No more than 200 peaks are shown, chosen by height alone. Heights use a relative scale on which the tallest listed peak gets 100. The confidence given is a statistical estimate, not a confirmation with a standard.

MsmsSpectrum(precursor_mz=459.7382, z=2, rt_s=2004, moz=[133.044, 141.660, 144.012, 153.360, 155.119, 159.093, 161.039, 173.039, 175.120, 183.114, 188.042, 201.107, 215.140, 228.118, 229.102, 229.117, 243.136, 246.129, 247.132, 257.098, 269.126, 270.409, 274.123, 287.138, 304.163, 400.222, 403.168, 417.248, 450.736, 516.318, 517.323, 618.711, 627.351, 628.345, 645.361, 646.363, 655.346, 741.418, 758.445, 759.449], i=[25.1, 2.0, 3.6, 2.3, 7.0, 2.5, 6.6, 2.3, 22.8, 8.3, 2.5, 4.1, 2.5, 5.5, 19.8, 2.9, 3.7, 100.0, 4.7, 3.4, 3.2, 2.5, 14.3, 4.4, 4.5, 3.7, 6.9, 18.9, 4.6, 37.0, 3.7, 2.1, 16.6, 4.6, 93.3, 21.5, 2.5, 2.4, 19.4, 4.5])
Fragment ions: y1 +R (175.120) | y2 +E (304.163) | y3 +L (417.248) | y4 +V (516.318) | y5 +E (645.361) | y6 +L (758.445) | b2 +C[Carbamidomethyl]L (274.123) | b3 +E (403.168) | y2-NH3 (287.138) | y3-NH3 (400.222) | y5-H2O (627.351) | y6-NH3 (741.418) | a1 (133.044) | a2 (246.129) | precursor-H2O++ (450.736) | internal LE-CO (215.140) | internal LE (243.136) | a2 M+1 (247.132) | y4 M+1 (517.323) | y5 M+1 (646.363) | y6 M+1 (759.449)
Possible sequences:
1. C[Carbamidomethyl]LEVLER (99%)
Calculated monoisotopic mass: 917.4641 Da
Precursor mass error: -2.4 ppm
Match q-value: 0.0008
Neutral mass: 917.462 Da

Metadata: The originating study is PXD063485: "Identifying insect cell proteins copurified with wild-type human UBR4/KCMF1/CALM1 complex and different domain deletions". Species of origin: Trichoplusia ni. The sample: strain: High Five cells; material: purified recombinant human UBR4/KCMF1/CALM1 complex with copurified insect proteins; extract: HisTrap affinity and size-exclusion purification. The proteins were cleaved with trypsin. These are HCD spectra acquired on Orbitrap Exploris 480.